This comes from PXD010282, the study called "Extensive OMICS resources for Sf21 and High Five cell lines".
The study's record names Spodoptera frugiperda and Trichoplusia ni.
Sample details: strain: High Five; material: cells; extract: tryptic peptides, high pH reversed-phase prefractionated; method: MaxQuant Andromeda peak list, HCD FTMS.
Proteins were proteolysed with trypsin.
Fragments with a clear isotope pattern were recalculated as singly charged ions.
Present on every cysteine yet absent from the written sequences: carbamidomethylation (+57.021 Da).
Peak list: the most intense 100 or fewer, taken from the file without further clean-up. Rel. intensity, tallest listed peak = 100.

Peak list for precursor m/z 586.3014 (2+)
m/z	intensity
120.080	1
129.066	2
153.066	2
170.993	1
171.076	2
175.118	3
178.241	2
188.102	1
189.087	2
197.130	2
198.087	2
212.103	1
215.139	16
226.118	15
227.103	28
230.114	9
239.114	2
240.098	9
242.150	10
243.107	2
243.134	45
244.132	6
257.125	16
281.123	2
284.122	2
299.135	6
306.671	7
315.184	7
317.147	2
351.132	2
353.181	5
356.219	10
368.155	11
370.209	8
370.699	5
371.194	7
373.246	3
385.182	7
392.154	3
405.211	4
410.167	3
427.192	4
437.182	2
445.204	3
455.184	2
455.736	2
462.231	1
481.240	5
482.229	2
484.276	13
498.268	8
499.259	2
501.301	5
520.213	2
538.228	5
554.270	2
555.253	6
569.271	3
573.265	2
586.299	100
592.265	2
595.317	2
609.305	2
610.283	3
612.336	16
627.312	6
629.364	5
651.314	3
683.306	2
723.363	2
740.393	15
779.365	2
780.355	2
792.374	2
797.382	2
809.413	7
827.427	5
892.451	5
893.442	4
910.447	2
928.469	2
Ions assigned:
a2: 215.139
y2-H2O: 226.118
y2-NH3: 227.103
b2: 243.134
y2: 244.132
internal QST-H2O: 299.135
internal QST: 317.147
internal EIQ-H2O: 353.181
b3: 356.219
internal IQQ: 370.209
internal EIQ: 371.194
internal QQQ: 385.182
internal QQST: 445.204
b4: 484.276
internal IQQQ: 498.268
precursor++: 586.299
b5: 612.336
b6-NH3: 723.363
b6: 740.393
b7-H2O: 809.413
b7: 827.427
b8: 928.469
Candidate: IEIQQQSTQP, probability 99%
Chemical formula: C49H82N14O19 | Explained intensity: 61% | Bonds covered: 7 of 9 | Measured neutral mass: 1170.588 Da